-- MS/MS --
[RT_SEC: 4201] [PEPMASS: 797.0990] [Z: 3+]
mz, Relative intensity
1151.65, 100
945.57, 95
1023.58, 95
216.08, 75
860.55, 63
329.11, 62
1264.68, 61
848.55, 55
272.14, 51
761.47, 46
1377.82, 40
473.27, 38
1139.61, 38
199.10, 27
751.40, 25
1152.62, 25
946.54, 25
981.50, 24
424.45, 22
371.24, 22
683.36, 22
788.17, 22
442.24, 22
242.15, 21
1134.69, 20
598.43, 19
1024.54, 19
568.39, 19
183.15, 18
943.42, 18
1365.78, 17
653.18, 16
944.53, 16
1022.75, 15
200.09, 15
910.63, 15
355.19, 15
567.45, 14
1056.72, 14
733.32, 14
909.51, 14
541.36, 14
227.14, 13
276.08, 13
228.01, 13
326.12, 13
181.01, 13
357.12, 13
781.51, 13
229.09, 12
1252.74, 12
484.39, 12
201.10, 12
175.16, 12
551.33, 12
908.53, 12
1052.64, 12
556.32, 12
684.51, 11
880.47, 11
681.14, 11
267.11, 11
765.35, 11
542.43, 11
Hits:
- LLPIDGANDLFFQPPPLTPTSK(+8) [highly likely]
Modified residues: a heavy SILAC label on K22
Elemental formula: C106[13C]6H173N23[15N]2O32
Calculated monoisotopic mass: 2388.2820 Da
Explained intensity: 28%
Backbone bonds with an ion: 7 of 21
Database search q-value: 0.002
Assigned peaks:
  199.10 a2
  227.14 b2
  242.15 y2
  326.12 y3-NH3
  473.27 y9²⁺
  541.36 y5
  751.40 y7
  848.55 y8
  909.51 b9
  945.57 y9
  946.54 y9+i
  1151.65 b11-H2O
  1152.62 b11-H2O+i

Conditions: The sample under study is from Homo sapiens. The study maps the human mitochondrial TOM complex interactome and identifies TRABD as a new interactor. In this dataset, HEK293 cells were treated with TRABD siRNA or non-targeting siRNA, SILAC labelled, and lysates were mixed to measure the effect of TRABD knockdown on the cellular proteome, in four biological replicates with a label switch. Sample conditions: strain: HEK293 Flp-In T-REx; material: whole cell lysate; medium: SILAC DMEM high glucose with 10% dialyzed FBS; time: 72 h after siRNA transfection; silac mix: TRABD siRNA versus non-targeting siRNA. Digested with trypsin. These are HCD spectra acquired on Orbitrap Ascend. Low-resolution MS/MS; allow 0.5 m/z on fragment masses.